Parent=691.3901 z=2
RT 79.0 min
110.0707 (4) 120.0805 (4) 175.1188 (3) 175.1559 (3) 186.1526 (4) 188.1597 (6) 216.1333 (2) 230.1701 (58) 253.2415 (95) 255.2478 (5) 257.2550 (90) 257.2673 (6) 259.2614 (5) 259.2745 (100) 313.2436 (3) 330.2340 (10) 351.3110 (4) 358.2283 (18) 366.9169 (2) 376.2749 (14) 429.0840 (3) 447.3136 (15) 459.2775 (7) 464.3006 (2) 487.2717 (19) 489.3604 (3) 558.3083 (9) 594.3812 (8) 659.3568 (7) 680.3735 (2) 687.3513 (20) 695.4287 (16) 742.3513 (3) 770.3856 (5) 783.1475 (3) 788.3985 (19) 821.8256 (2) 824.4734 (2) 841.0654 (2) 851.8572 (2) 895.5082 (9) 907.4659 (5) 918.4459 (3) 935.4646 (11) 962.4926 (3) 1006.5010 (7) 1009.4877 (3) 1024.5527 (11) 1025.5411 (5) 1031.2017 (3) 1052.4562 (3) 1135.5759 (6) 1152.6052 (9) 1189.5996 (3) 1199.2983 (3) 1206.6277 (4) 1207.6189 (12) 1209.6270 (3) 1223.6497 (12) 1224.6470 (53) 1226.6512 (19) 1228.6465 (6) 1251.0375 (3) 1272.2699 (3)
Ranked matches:
* [TMT6plex]-QEAETFAK[TMT6plex] (confident, 99%)
Formula: C56[13C]8H102N12[15N]2O19 | Calculated monoisotopic mass: 1380.7655 Da | Precursor error: +0.1 ppm | Matched intensity: 35% | Cleavages seen: 7 of 7 | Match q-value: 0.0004 | Neutral mass: 1380.766 Da
Ion assignments:
- 230.1701: tag ion
- 687.3513: b_4
- 788.3985: b_5
- 487.2717: b_2
- 358.2283: b_1
- 695.4287: y_4
- 447.3136: y_2
- 376.2749: y_1
- 935.4646: b_6
- 1024.5527: y_7
- 330.2340: a_1
- 895.5082: y_6
- 558.3083: b_3
- 594.3812: y_3
- 659.3568: a_4
- 1006.5010: b_7
- 459.2775: a_2
- 770.3856: b_5-H2O
- 907.4659: a_6
- 120.0805: imm(F)
- 918.4459: b_6-NH3
- 824.4734: y_5

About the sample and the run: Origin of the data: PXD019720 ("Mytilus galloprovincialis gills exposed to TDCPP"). The sample under study is from Mytilus galloprovincialis. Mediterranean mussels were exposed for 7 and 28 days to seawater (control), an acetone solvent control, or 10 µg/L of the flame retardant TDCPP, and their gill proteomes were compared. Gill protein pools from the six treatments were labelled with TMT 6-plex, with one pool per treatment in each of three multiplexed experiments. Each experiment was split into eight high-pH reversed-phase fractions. Proteolysis: trypsin. These spectra were measured on LTQ Orbitrap Elite.